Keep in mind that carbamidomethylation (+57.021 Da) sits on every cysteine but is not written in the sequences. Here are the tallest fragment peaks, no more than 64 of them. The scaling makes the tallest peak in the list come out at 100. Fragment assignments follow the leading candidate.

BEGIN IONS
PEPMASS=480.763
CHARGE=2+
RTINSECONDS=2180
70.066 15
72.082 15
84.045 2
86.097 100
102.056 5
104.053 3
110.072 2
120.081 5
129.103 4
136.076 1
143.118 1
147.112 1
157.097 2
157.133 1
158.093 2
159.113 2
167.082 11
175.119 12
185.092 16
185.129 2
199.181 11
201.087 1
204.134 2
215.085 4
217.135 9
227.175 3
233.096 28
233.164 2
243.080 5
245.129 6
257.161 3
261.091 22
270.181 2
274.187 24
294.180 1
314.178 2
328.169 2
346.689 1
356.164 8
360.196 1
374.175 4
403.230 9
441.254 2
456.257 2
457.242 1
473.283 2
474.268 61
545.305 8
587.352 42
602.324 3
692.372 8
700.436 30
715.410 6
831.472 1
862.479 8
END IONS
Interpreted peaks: 175.119: y1 +R | 274.187: y2 +V | 403.230: y3 +E | 474.268: y4 +A | 587.352: y5 +I | 294.180: y5^2 | 700.436: y6 +L | 831.472: y7 +M | 261.091: b2 +EM | 374.175: b3 +L | 158.093: y1-NH3 | 257.161: y2-NH3 | 456.257: y4-H2O | 457.242: y4-NH3 | 243.080: b2-H2O | 356.164: b3-H2O | 102.056: a1 | 233.096: a2 | 157.133: IA-CO internal | 185.129: IA internal | 199.181: LI-CO internal | 201.087: AE internal | 217.135: ML-CO internal | 227.175: LI internal | 245.129: ML internal | 72.082: Imm-V | 84.045: Imm-E-H2O | 86.097: Imm-L/I | 104.053: Imm-M
Putative peptide: EMLIAEVR
Confidence: 99%
Intensity explained: 79% | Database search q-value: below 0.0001 | Species: Photorhabdus laumondii | Precursor neutral mass: 959.511 Da | Order not fixed by the main ion series: none
Another precursor seems to contribute: VGLFGGAGVGK, 2+, precursor 481.28. Ions: 147.112: y1 | 157.097: b2 | 204.134: y2 | 270.181: b3 | 545.305: y7 | 602.324: b7 | 692.372: y8 | 862.479: y10

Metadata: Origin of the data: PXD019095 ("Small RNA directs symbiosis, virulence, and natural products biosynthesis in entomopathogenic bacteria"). The sample was taken from Photorhabdus laumondii. The sample was digested using trypsin. The peptides were measured on Q Exactive.